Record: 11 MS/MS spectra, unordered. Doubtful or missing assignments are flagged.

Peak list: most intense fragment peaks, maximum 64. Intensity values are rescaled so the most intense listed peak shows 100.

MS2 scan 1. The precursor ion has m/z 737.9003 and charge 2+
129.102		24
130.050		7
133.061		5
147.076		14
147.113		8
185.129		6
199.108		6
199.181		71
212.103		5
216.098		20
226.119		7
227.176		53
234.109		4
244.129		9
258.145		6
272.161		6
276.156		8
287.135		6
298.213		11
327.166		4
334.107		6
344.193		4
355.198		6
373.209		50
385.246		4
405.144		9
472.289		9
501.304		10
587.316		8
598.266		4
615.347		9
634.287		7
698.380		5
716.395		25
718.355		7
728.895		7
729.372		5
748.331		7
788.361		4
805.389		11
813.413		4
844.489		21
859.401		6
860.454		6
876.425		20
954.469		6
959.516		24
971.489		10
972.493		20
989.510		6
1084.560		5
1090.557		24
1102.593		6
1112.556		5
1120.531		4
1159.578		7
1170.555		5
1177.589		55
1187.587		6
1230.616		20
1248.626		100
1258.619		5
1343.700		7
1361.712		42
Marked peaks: [(1248.626, "y(11)"), (199.181, "a(2)"), (1177.589, "y(10)"), (227.176, "b(2)"), (373.209, "y(3)"), (1361.712, "y(12)"), (716.395, "y(6)"), (1090.557, "y(9)"), (959.516, "y(8)"), (129.102, "y(1)-H2O"), (844.489, "y(7)"), (216.098, "internal-TN"), (1230.616, "y(11)-H2O"), (298.213, "b(3)"), (501.304, "y(4)"), (615.347, "y(5)"), (405.144, "internal-ASMD"), (472.289, "internal-KTNK"), (244.129, "internal-DK"), (147.113, "y(1)"), (276.156, "y(2)"), (1159.578, "y(10)-H2O"), (728.895, "precursor-H2O^2"), (1343.700, "y(12)-H2O"), (272.161, "internal-LAS"), (1102.593, "b(10)"), (334.107, "internal-SMD"), (355.198, "y(3)-H2O"), (860.454, "b(8)"), (258.145, "y(2)-H2O"), (185.129, "internal-LA"), (698.380, "y(6)-H2O"), (385.246, "b(4)"), (344.193, "internal-KTN")]
Candidate peptides:
1. ILASMDKTNKPEK | 0.99

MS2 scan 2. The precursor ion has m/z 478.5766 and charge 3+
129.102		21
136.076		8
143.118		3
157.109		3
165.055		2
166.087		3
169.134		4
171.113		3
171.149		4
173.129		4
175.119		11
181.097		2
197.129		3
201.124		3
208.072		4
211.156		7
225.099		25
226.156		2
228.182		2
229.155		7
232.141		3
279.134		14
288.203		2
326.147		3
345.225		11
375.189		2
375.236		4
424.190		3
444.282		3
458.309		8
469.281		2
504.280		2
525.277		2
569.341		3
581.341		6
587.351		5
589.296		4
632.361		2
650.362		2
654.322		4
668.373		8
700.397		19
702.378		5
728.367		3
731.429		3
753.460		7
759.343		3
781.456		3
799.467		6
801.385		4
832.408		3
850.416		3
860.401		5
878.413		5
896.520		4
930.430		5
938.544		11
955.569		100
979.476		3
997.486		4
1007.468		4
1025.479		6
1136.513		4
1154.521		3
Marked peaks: [(175.119, "y(1)"), (345.225, "y(3)"), (458.309, "y(4)"), (702.378, "y(6)"), (587.351, "y(5)"), (232.141, "y(2)"), (424.190, "b(7)^2"), (569.341, "y(5)-H2O"), (157.109, "y(1)-H2O")]
Candidate peptides:
1. DRKTAC(cam)DEIIGR | 0.90

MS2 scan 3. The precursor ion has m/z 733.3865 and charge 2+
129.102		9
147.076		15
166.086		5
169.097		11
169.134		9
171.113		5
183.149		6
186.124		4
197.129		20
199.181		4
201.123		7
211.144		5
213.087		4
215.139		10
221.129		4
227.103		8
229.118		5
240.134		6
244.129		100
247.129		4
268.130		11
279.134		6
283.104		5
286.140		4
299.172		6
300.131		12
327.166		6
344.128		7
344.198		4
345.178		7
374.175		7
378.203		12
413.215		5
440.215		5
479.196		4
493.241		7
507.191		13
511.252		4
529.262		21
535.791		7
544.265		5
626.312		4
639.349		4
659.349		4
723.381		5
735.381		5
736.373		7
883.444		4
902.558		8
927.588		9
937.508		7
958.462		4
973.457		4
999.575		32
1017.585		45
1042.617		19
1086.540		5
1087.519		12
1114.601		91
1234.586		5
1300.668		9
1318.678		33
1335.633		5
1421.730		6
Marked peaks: [(244.129, "y(2)"), (529.262, "y(5)"), (147.076, "y(1)"), (300.131, "b(3)"), (268.130, "internal-PST-H2O"), (227.103, "y(2)-NH3"), (937.508, "b(10)"), (345.178, "y(3)"), (327.166, "y(3)-H2O"), (299.172, "internal-GQL"), (283.104, "b(3)-NH3"), (413.215, "b(4)"), (723.381, "b(8)-H2O"), (511.252, "y(5)-H2O"), (286.140, "internal-PST")]
Candidate peptides:
1. NGQLSAGLPVPSTPQ | 0.90

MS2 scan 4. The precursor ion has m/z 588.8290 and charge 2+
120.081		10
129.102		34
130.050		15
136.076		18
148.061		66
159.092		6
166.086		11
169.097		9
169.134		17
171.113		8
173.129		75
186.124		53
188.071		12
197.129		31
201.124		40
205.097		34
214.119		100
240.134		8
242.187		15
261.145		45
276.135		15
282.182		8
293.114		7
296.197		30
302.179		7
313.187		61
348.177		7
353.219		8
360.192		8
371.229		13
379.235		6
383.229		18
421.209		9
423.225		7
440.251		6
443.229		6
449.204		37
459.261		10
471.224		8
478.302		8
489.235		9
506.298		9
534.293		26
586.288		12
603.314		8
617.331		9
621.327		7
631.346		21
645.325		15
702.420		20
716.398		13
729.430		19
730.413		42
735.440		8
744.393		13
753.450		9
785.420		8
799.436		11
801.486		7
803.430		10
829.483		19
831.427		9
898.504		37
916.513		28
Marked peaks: [(148.061, "y(1)"), (261.145, "y(2)"), (730.413, "b(6)"), (898.504, "b(8)-H2O"), (296.197, "internal-PVV"), (916.513, "b(8)"), (534.293, "b(4)"), (631.346, "b(5)"), (702.420, "a(6)"), (829.483, "b(7)"), (136.076, "immonium Y"), (383.229, "internal-PVVS"), (130.050, "y(1)-H2O"), (242.187, "b(2)"), (371.229, "b(3)"), (459.261, "internal-YPVV"), (421.209, "internal-KEY"), (506.298, "b(9)-H2O^2"), (489.235, "internal-EYPV"), (353.219, "b(3)-H2O"), (360.192, "internal-YPV"), (348.177, "y(3)"), (801.486, "a(7)")]
Candidate peptides:
1. IKEYPVVSIE | 0.99

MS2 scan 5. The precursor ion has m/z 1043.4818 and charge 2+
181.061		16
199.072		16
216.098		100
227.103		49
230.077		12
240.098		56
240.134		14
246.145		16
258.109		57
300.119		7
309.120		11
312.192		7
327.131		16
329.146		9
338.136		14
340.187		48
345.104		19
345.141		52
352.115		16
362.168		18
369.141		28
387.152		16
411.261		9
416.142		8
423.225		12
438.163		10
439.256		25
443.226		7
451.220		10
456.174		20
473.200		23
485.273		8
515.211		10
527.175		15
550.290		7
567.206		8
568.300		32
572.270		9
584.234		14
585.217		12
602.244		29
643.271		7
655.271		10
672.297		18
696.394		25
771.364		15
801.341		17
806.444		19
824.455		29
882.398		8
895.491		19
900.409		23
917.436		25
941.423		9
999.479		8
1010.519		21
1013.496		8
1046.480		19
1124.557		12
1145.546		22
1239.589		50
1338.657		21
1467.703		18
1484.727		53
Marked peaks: [(216.098, "b(2)"), (1484.727, "y(13)"), (345.141, "b(3)"), (340.187, "internal-PEI"), (568.300, "internal-PEIVE"), (602.244, "b(5)"), (369.141, "internal-EQE-H2O"), (917.436, "y(8)"), (439.256, "internal-PEIV"), (696.394, "internal-PEIVEK"), (473.200, "b(4)"), (900.409, "y(8)-NH3"), (1145.546, "y(10)"), (456.174, "b(4)-NH3"), (1046.480, "y(9)"), (345.104, "internal-DND"), (1467.703, "y(13)-NH3"), (327.131, "b(3)-H2O"), (199.072, "b(2)-NH3"), (246.145, "y(2)"), (387.152, "internal-EQE"), (584.234, "b(5)-H2O"), (585.217, "b(5)-NH3"), (515.211, "internal-QEQE"), (941.423, "b(8)"), (329.146, "internal-NDV"), (416.142, "internal-ADND"), (485.273, "internal-VEKQ"), (643.271, "y(6)-H2O"), (443.226, "internal-KQAD")]
Candidate peptides:
1. SQEQEPEIVEKQADNDVQ | 0.90

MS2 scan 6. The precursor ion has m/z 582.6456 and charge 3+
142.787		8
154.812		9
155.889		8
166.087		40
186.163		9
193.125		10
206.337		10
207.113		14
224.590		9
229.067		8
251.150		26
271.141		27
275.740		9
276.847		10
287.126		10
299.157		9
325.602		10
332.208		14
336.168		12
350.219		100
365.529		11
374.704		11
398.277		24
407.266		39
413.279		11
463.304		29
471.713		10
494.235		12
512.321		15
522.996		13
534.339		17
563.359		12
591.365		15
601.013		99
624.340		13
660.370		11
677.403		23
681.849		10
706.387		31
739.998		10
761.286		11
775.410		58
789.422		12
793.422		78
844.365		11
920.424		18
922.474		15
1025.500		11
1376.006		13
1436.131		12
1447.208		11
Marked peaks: [(350.219, "b(3)"), (793.422, "b(8)"), (775.410, "b(8)-H2O"), (166.087, "y(1)"), (407.266, "y(3)"), (706.387, "b(7)"), (463.304, "b(4)"), (271.141, "internal-NGV"), (251.150, "internal-IH"), (398.277, "internal-GVKL"), (677.403, "y(6)"), (534.339, "b(5)"), (591.365, "b(6)"), (922.474, "b(9)-H2O"), (332.208, "b(3)-H2O"), (563.359, "y(5)"), (789.422, "y(7)-NH3"), (660.370, "y(6)-NH3")]
Candidate peptides:
1. VIHIAGDSFENGVKLF | 0.99

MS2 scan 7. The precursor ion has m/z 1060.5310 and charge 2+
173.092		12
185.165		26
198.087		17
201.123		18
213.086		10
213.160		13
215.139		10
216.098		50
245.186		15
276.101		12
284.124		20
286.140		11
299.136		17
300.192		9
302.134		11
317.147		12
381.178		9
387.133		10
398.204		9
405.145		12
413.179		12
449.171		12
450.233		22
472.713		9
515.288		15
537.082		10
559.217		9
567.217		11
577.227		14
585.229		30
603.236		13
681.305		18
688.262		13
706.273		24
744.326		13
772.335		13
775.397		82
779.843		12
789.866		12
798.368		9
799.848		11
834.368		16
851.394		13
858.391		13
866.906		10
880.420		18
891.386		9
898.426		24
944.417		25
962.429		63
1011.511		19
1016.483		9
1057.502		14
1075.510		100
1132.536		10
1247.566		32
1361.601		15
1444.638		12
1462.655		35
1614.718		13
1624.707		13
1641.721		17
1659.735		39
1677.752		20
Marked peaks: [(1075.510, "b(9)"), (962.429, "b(8)"), (216.098, "internal-NT"), (1659.735, "b(15)-H2O"), (1462.655, "b(13)"), (1247.566, "b(11)"), (185.165, "internal-VI-CO"), (944.417, "b(8)-H2O"), (898.426, "b(8)-CH4SO"), (706.273, "b(6)"), (1677.752, "b(15)"), (284.124, "b(3)-H2O"), (1011.511, "b(9)-CH4SO"), (681.305, "b(12)^2"), (201.123, "internal-TV"), (198.087, "internal-NT-H2O"), (299.136, "internal-TNT-H2O"), (834.368, "b(7)"), (245.186, "y(2)"), (1361.601, "b(12)"), (577.227, "b(5)"), (1057.502, "b(9)-H2O"), (213.160, "internal-VI"), (688.262, "b(6)-H2O"), (405.145, "internal-EM(ox)Q"), (1444.638, "b(13)-H2O"), (317.147, "internal-TNT"), (276.101, "internal-M(ox)Q"), (173.092, "b(2)"), (449.171, "b(4)"), (779.843, "b(14)-H2O^2"), (302.134, "b(3)"), (286.140, "internal-IGD"), (1132.536, "b(10)"), (387.133, "internal-EM(ox)Q-H2O"), (559.217, "b(5)-H2O"), (300.192, "internal-TVV")]
Candidate peptides:
1. ATEM(ox)QEKQIGDNTNTVVIL | 0.99

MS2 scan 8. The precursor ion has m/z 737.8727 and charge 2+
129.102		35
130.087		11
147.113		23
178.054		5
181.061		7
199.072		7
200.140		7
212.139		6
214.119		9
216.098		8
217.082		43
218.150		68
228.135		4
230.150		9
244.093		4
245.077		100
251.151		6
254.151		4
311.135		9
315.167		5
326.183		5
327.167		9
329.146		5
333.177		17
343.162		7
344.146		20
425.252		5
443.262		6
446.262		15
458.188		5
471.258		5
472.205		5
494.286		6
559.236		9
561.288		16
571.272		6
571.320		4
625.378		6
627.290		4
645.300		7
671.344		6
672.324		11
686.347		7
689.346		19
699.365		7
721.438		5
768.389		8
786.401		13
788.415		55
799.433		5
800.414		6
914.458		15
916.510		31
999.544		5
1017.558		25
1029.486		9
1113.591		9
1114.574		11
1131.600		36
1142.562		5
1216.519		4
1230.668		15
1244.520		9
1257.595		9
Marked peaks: [(245.077, "b(2)"), (218.150, "y(2)"), (788.415, "y(7)"), (217.082, "a(2)"), (1131.600, "y(10)"), (129.102, "y(1)-H2O"), (916.510, "y(8)"), (1017.558, "y(9)"), (147.113, "y(1)"), (344.146, "b(3)"), (689.346, "y(6)"), (333.177, "y(3)"), (561.288, "y(5)"), (914.458, "b(8)"), (1230.668, "y(11)"), (446.262, "y(4)"), (786.401, "b(7)"), (1114.574, "y(10)-NH3"), (672.324, "y(6)-NH3"), (130.087, "y(1)-NH3"), (1113.591, "y(10)-H2O"), (214.119, "internal-VN"), (1029.486, "b(9)"), (230.150, "internal-TK"), (1257.595, "b(11)"), (559.236, "b(5)"), (216.098, "internal-NT"), (768.389, "b(7)-H2O"), (200.140, "y(2)-H2O"), (343.162, "internal-EVN"), (212.139, "internal-TK-H2O"), (443.262, "internal-VNTK"), (458.188, "b(4)"), (1142.562, "b(10)"), (999.544, "y(9)-H2O"), (471.258, "internal-KVQD"), (472.205, "internal-QDLD"), (315.167, "y(3)-H2O"), (244.093, "internal-QD"), (228.135, "internal-VQ")]
Candidate peptides:
1. DEVNTKVQDLDAK | 0.99

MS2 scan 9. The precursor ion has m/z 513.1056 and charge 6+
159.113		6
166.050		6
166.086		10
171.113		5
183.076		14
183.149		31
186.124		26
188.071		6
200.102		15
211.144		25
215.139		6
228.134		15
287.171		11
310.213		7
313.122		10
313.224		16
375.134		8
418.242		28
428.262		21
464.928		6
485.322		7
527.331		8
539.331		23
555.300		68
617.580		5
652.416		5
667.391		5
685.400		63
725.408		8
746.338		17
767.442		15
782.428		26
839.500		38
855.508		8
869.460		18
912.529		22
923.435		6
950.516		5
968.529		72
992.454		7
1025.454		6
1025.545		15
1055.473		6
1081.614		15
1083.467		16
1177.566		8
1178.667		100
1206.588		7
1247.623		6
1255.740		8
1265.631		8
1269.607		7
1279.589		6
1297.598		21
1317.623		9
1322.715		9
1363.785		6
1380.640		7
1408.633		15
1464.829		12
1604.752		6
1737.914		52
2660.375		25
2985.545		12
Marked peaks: [(1178.667, "y(12)"), (968.529, "y(10)"), (555.300, "y(5)"), (183.149, "internal-PI-CO"), (418.242, "y(4)"), (782.428, "y(8)"), (186.124, "internal-GK"), (211.144, "internal-PI"), (2660.375, "y(26)"), (869.460, "y(9)"), (1081.614, "y(11)"), (200.102, "b(2)"), (228.134, "internal-GGI"), (183.076, "b(2)-NH3"), (2985.545, "y(29)-NH3"), (1464.829, "y(15)"), (287.171, "internal-TGK"), (1265.631, "b(12)"), (725.408, "y(7)"), (310.213, "internal-PIV"), (1363.785, "y(14)"), (1247.623, "b(12)-H2O"), (215.139, "internal-TI"), (171.113, "internal-IG"), (950.516, "y(10)-H2O")]
Candidate peptides:
1. AQTIGHLDRDASAC(cam)ITGKPIVSGGIHGRVS | 0.90

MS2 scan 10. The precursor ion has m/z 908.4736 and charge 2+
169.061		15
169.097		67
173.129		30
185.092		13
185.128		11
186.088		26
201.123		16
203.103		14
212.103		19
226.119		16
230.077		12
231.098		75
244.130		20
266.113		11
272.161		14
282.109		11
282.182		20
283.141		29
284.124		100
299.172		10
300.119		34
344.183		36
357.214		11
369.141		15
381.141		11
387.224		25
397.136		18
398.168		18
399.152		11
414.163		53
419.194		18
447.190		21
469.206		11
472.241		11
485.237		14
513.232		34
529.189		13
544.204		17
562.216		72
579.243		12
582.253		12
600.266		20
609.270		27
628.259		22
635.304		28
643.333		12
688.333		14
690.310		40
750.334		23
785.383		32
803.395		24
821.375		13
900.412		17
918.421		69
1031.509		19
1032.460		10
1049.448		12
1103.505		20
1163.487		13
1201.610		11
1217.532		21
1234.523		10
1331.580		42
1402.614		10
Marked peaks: [(231.098, "b(2)"), (344.183, "b(3)"), (387.224, "y(4)"), (1031.509, "b(9)"), (201.123, "y(2)-H2O"), (272.161, "y(3)-H2O"), (203.103, "a(2)"), (643.333, "b(6)"), (1201.610, "b(11)")]
Candidate peptides:
1. TEIIGEMKEIGVEPALS | 0.80

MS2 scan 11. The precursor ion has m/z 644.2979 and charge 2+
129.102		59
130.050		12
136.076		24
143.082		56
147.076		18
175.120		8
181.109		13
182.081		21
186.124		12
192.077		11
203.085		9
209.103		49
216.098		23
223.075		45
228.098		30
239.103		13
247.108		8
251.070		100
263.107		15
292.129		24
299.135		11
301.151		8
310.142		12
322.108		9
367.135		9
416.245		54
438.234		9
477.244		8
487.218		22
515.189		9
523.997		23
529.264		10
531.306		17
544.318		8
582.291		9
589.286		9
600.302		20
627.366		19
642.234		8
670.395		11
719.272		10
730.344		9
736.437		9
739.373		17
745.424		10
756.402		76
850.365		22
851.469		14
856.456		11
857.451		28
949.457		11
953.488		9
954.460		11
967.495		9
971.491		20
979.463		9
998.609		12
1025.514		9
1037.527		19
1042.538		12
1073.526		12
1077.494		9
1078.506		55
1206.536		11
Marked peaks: [(251.070, "b(2)"), (223.075, "a(2)"), (136.076, "immonium Y"), (292.129, "y(2)-H2O"), (850.365, "b(8)"), (182.081, "y(1)"), (1037.527, "y(9)"), (851.469, "y(7)"), (310.142, "y(2)"), (949.457, "y(8)-NH3"), (719.272, "b(7)-H2O"), (438.234, "y(3)"), (736.437, "y(6)"), (322.108, "b(3)"), (301.151, "internal-DGK")]
Candidate peptides:
1. SM(diox)ADDGKIKQY | 0.85

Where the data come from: Derived from Caenorhabditis elegans. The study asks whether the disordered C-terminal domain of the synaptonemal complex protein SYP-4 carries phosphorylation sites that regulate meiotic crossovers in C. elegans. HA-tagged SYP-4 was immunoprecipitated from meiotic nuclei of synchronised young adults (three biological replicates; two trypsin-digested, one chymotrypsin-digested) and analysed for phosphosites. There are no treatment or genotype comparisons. Digestion enzyme: chymotrypsin.